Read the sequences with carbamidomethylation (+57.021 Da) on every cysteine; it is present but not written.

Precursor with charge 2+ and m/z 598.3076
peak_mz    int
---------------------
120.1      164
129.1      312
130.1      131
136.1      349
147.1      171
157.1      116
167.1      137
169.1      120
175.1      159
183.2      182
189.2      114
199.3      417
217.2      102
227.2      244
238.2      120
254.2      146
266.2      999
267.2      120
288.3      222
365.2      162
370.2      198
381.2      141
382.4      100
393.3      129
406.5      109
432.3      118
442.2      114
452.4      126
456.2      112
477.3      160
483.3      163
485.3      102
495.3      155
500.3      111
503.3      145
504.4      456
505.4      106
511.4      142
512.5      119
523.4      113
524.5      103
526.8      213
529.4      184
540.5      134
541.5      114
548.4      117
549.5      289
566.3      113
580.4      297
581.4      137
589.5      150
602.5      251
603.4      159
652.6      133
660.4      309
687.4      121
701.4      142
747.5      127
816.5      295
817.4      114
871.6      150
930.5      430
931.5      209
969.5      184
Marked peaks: y1 = 175.1 | y2 = 288.3 | y8 = 969.5 | y8^2 = 485.3 | b2 = 227.2 | b4 = 456.2 | y1-H2O = 157.1 | y4-H3PO4 = 442.2 | y5-H3PO4 = 529.4 | y8-H3PO4 = 871.6 | a2 = 199.3 | precursor-H3PO4^2 = 549.5 | precursor-H2O^2 = 589.5
Top hit: LLNDIST[Phospho]ALR (confidence 0.80); else LLNDIS[Phospho]TALR (confidence 0.15)
Too few site-determining ions to place the modification firmly.
Taxon: Homo sapiens | Measured neutral mass: 1194.601 Da

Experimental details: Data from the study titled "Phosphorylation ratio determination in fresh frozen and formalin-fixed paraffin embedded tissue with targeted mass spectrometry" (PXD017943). Sample from Homo sapiens. The sample: material: fresh frozen brain tissue; clinical group: normal brain. What were the spectra measured on? Orbitrap Fusion Lumos. MS2 resolution: low (0.5 m/z tolerance).